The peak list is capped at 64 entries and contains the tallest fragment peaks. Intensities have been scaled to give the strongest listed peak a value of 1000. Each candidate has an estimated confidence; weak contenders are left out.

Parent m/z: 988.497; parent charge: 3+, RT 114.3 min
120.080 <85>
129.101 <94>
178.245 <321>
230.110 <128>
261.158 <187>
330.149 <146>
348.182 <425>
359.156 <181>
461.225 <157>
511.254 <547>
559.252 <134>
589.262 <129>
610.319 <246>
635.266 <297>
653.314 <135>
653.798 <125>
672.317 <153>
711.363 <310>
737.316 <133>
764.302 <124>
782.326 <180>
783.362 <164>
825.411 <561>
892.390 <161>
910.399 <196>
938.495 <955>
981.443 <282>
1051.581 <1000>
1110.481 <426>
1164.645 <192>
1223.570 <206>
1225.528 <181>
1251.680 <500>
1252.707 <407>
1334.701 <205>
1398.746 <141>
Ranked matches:
* AGETFEFQAEITQLM[Oxidation]SLIINTVYSNK (confidence 99%)
Explained intensity: 74%
Bond coverage: 18 of 25
Order not fixed by the main ion series: A1-T4, F5-E6, T12-L14, N25-K26
Marked peaks: imm. F 120.08; y(1)-H2O 129.10; a(3) 230.11; y(2) 261.16; y(3) 348.18; b(4) 359.16; y(4) 511.25; y(5) 610.32; b(6) 635.27; y(6) 711.36; b(7) 782.33; y(7) 825.41; b(8)-H2O 892.39; b(8) 910.40; y(8) 938.50; b(9) 981.44; y(9) 1051.58; b(10) 1110.48; y(10) 1164.65; b(11) 1223.57; y(11) 1251.68; y(12) 1398.75

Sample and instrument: Conditions of this sample: organism: Saccharomyces cerevisiae. The proteins had been digested by trypsin. The fragmentation method was HCD.